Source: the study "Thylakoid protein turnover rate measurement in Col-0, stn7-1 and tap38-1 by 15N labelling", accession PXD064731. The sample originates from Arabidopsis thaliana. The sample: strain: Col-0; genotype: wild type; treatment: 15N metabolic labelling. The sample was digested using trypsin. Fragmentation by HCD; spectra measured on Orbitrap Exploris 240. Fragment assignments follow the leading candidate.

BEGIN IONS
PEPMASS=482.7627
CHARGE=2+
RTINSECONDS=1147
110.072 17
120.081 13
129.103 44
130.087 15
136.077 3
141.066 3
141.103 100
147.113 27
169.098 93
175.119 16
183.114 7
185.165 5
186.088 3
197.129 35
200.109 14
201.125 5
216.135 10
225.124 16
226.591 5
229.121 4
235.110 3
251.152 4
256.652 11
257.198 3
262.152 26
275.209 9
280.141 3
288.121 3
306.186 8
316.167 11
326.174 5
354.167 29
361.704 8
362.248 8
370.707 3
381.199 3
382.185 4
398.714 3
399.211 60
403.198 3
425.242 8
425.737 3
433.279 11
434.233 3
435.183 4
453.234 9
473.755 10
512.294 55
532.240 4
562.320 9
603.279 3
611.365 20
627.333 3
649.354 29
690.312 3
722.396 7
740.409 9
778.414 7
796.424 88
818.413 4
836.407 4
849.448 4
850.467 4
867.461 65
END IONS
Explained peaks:
y1: 147.113
y2: 275.209
y4: 433.279
y5: 562.320
y6: 649.354
y7: 796.424
y7(2+): 398.714
y8: 867.461
y8(2+): 434.233
b2: 169.098
b3: 316.167
b4: 403.198
b5: 532.240
b6: 603.279
b7: 690.312
b8: 818.413
y1-H2O: 129.103
y1-NH3: 130.087
y2-H2O: 257.198
y7-H2O: 778.414
y8-H2O: 849.448
a2: 141.103
prec-H2O(2+): 473.755
internal SK: 216.135
internal FS: 235.110
internal SEA: 288.121
immonium F: 120.081
Leading candidate: PAFSEASKK
Confidence: 99%
Chemical formula: C43H69N11O14; Precursor mass error: +8.6 ppm; Explained intensity: 57%; Observed mass: 963.511 Da; Peptide ends: one end was not made by the enzyme; Residues whose order the peaks leave open: none